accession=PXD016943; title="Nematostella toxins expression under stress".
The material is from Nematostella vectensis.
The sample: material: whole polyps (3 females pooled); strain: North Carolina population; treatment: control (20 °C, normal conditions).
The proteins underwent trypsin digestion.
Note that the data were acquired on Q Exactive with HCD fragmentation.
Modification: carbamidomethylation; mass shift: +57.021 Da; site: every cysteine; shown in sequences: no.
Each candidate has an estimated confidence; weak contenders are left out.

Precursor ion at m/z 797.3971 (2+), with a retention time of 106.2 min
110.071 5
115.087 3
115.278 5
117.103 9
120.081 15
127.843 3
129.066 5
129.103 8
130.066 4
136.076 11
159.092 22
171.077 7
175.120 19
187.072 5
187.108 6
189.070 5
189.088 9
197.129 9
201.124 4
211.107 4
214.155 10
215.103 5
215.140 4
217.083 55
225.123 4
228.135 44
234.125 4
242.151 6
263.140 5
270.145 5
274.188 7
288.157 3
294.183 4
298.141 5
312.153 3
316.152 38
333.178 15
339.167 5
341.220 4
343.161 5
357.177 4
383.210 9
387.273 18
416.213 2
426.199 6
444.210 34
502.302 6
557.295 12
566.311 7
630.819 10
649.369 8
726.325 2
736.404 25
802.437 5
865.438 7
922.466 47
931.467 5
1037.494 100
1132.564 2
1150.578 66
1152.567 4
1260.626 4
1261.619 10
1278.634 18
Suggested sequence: TDVQIDGESFDLVR 0.99
Elemental formula: C68H108N18O26
Precursor error: +7.2 ppm
Explained intensity: 77%
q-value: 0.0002
Protein: Uncharacterized protein (NEMVEDRAFT_v1g243062, A7S5T7)
Location: 7-20
Protein's organism: Nematostella vectensis
Measured neutral mass: 1592.780 Da
Residues whose order the peaks leave open: T1-D2
Ion assignments: 175.12 (y1), 274.19 (y2), 387.27 (y3), 502.30 (y4), 649.37 (y5), 736.40 (y6), 865.44 (y7), 922.47 (y8), 1037.49 (y9), 1150.58 (y10), 1278.63 (y11), 217.08 (b2), 316.15 (b3), 444.21 (b4), 557.30 (b5), 1132.56 (y10-H2O), 1260.63 (y11-H2O), 1261.62 (y11-NH3), 630.82 (y11-H2O^2), 298.14 (b3-H2O), 426.20 (b4-H2O), 189.09 (a2), 288.16 (a3), 416.21 (a4), 187.07 (int(GE)), 187.11 (int(DV-CO)), 214.16 (int(QI-CO)), 215.10 (int(DV)), 228.14 (int(VQ)), 242.15 (int(QI)), 341.22 (int(VQI)), 343.16 (int(DVQ)), 357.18 (int(QID)), 120.08 (imm. F)